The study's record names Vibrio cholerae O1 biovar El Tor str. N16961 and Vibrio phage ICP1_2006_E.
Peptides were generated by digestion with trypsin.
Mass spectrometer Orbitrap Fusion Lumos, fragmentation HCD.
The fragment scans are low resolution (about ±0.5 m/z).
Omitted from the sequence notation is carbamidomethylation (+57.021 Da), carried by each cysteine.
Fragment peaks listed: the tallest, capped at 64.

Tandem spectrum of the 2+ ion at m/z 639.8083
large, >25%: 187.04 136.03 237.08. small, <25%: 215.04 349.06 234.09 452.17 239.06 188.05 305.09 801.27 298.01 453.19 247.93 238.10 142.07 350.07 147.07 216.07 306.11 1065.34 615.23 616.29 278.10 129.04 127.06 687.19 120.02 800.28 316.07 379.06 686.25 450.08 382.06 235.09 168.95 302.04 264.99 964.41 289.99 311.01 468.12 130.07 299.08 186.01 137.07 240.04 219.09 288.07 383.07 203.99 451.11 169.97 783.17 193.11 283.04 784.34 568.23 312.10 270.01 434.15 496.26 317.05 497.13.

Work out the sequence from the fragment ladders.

The precursor sits at m/z 639.8083 with charge 2+, so the neutral mass is 1277.602 Da.

With water plus a proton (19.018) as the starting point, the y ladder from the C-terminus reads:
y1 147.07: +128.05 = K/Q
y2 234.09: +87.02 = S
y3 305.09: +71.00 = A
y4 452.17: +147.08 = F
y5 615.23: +163.06 = Y
y6 686.25: +71.02 = A
y7 800.28: +114.03 = N
What remains between the final y ion and the whole peptide (MH+)? 478.33 = a gap, not read here

Starting from a proton (1.007), the b series reads from the N-terminus:
b2 215.04: +214.03 = a gap that may be D + V, or L/I + T (this step gives no order)
b3 316.07: +101.03 = T

Joining the ladders at b 316.07 and y 800.28: 163.27 = Y

Partial sequence: [214.03 Da]TYNAYFAS(K/Q).

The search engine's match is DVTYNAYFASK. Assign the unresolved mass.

Gap 214.03 -> DV (214.095)
Total: 1277.593 Da calculated, 1277.602 Da from the precursor.

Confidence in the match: 99%
Fragment ions: 120.02 is imm F, 129.04 is y1-H2O, 136.03 is imm Y, 147.07 is y1, 187.04 is a2, 215.04 is b2, 234.09 is y2, 298.01 is b3-H2O, 305.09 is y3, 316.07 is b3, 434.15 is y4-H2O, 452.17 is y4, 615.23 is y5, 686.25 is y6, 800.28 is y7